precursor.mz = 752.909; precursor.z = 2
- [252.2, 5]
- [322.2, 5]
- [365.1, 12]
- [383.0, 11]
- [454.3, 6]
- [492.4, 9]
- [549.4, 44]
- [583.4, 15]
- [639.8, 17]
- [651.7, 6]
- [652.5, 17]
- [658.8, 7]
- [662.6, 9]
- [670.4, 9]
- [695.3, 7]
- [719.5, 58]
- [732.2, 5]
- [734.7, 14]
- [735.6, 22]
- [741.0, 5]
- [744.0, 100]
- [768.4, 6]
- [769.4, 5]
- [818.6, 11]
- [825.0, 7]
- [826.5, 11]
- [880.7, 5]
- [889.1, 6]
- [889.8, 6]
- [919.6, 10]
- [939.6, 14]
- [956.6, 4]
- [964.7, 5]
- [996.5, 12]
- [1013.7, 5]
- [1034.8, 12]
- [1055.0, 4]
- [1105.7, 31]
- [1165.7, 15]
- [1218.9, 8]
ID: (cam)-QTIADTVGIGGIFR (prob. 0.50)
Peak assignments: 454.3 [b4-NH3], 492.4 [y4], 549.4 [y5], 651.7 [y13-H2O^2], 662.6 [y6], 670.4 [b6-NH3], 719.5 [y7], 744.0 [p-H2O^2], 768.4 [b7-H2O], 818.6 [y8], 826.5 [b8-NH3], 919.6 [y9], 939.6 [b9-NH3], 956.6 [b9], 1013.7 [b10], 1034.8 [y10], 1105.7 [y11], 1165.7 [b12-H2O], 1218.9 [y12]

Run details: Sample origin: Bacillus subtilis subsp. subtilis str. 168. Experimental condition: strain: 168 trp+; material: cells; extract: trypsin digest; method: LTQ Orbitrap Elite, CID. Digestion protease: trypsin. Frag. method: CID. Fragment m/z values are accurate only to about 0.5.